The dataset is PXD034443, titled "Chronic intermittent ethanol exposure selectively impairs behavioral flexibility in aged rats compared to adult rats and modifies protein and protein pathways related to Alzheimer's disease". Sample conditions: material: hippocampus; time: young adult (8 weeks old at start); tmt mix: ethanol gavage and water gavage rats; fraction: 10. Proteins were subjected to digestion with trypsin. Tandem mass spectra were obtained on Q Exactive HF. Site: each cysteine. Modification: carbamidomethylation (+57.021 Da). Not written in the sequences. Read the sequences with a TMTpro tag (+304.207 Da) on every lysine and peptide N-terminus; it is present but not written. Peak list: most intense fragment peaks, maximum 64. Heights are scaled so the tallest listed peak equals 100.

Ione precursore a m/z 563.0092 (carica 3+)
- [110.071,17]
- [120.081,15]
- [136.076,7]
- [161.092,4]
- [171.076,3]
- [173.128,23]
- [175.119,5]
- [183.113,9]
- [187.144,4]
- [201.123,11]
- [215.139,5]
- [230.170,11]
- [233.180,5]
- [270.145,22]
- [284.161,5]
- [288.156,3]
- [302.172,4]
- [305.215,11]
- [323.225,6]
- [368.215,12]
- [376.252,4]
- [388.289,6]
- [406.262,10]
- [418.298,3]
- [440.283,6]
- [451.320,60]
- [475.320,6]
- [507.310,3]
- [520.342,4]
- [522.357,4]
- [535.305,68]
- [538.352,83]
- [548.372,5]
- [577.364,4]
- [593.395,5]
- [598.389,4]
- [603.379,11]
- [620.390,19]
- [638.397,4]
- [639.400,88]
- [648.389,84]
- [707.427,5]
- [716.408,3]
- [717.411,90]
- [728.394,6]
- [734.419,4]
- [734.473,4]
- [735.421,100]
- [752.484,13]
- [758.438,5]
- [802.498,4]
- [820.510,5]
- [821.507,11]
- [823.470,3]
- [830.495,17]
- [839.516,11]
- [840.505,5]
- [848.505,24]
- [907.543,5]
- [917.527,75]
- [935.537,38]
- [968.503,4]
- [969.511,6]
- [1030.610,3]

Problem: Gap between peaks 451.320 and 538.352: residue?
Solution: The gap comes to 87.032. The residue that fits is serine (S), residue mass 87.032.

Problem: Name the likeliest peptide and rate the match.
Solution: TEISLSLTSK
Confidence: 99%
Other possibilities: none found

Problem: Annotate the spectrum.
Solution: [(173.13, "IS-CO internal"), (183.11, "IS-H2O internal"), (187.14, "LT-CO internal"), (201.12, "IS internal"), (215.14, "LT internal"), (270.15, "SLS-H2O internal"), (284.16, "SLT-H2O internal"), (288.16, "SLS internal"), (302.17, "SLT internal"), (305.22, "intact tag"), (406.26, "b1"), (451.32, "y1"), (507.31, "a2"), (520.34, "y2-H2O"), (535.31, "b2"), (538.35, "y2"), (620.39, "a3"), (639.40, "y3"), (648.39, "b3"), (707.43, "a4"), (717.41, "b4-H2O"), (734.47, "y4-H2O"), (735.42, "b4"), (752.48, "y4"), (820.51, "a5"), (821.51, "y5-H2O"), (830.50, "b5-H2O"), (839.52, "y5"), (848.51, "b5"), (907.54, "a6"), (917.53, "b6-H2O"), (935.54, "b6"), (1030.61, "b7-H2O")]

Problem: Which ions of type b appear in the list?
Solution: b1, b2, b3, b4, b5 and b6.

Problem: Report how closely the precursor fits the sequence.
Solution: The calculated m/z equals 563.0093; accordingly, the error equals -0.2 ppm.

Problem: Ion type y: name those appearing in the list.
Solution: y1, y2, y3, y4 and y5.